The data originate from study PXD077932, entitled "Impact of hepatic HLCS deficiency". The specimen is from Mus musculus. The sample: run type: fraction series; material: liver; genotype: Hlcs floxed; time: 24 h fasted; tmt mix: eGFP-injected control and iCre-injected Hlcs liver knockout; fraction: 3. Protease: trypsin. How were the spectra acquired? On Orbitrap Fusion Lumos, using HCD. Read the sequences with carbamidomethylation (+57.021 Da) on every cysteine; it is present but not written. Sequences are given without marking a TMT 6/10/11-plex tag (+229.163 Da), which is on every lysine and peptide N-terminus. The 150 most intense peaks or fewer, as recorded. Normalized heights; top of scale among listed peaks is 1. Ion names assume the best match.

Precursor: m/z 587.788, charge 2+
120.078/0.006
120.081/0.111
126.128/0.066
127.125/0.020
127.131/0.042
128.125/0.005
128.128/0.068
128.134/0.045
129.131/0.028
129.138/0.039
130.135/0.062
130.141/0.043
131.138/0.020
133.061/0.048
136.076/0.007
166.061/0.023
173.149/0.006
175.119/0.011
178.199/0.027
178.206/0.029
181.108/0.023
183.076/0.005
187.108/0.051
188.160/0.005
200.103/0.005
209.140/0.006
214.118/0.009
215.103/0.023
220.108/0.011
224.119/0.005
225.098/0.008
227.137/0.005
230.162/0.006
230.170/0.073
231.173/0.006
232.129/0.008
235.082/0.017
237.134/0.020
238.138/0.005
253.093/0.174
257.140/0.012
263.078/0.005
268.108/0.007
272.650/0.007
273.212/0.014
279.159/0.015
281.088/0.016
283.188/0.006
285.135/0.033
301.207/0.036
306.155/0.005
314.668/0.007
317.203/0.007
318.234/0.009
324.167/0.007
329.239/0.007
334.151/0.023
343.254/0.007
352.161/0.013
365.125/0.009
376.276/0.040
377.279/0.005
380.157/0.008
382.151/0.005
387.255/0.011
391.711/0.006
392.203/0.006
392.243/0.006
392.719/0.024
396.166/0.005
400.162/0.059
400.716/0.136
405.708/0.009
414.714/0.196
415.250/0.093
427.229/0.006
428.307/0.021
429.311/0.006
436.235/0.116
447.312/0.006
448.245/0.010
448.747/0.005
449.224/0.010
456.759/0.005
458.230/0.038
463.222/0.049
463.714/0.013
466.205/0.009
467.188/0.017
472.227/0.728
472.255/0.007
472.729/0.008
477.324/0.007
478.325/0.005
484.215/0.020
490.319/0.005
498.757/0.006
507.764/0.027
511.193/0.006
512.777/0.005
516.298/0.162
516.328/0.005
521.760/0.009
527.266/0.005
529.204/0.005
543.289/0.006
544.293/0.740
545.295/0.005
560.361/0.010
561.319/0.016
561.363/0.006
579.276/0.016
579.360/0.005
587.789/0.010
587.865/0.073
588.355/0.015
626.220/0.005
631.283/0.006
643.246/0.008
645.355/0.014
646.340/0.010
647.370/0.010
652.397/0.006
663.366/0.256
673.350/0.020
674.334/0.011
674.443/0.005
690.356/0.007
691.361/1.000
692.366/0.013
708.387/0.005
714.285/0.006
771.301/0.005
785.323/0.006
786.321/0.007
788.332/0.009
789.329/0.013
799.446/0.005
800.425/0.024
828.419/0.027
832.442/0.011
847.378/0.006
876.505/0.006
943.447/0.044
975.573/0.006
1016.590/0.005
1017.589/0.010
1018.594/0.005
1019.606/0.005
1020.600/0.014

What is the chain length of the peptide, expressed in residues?
The peptide has 8 residues.

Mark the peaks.
133.061 is y1; 232.129 is y2; 484.215 is y4; 631.283 is y5; 301.207 is b1; 415.250 is b2; 544.293 is b3; 691.361 is b4; 828.419 is b5; 414.714 is b5++; 943.447 is b6; 472.227 is b6++; 521.760 is b7++; 214.118 is y2-H2O; 215.103 is y2-NH3; 466.205 is y4-H2O; 467.188 is y4-NH3; 527.266 is b3-NH3; 673.350 is b4-H2O; 674.334 is b4-NH3; 405.708 is b5-H2O++; 463.222 is b6-H2O++; 463.714 is b6-NH3++; 273.212 is a1; 387.255 is a2; 516.298 is a3; 663.366 is a4; 800.425 is a5; 579.276 is parent-NH3++; 587.789 is parent++; 225.098 is internal HD-CO; 253.093 is internal HD; 257.140 is internal FH-CO; 285.135 is internal FH; 352.161 is internal HDV; 400.162 is internal FHD; 529.204 is internal EFHD; 120.081 is imm F; 230.170 is cleaved tag; 126.128 is tag reporter; 127.125 is tag reporter; 127.131 is tag reporter; 128.125 is tag reporter; 128.128 is tag reporter; 128.134 is tag reporter; 129.131 is tag reporter; 129.138 is tag reporter; 130.135 is tag reporter; 130.141 is tag reporter; 131.138 is tag reporter; 231.173 is cleaved tag iso1; 472.729 is b6++ iso1; 545.295 is b3 iso1; 692.366 is b4 iso1

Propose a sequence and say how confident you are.
ANEFHDVN
ID confidence: 99%

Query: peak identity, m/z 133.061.
m/z 133.061 corresponds to y1, i.e. the last residue (N), charge 1+.

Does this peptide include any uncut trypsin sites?
Zero.

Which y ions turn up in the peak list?
y1, y2, y4 and y5.

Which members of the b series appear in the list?
b1, b2, b3, b4, b5, b6 and b7.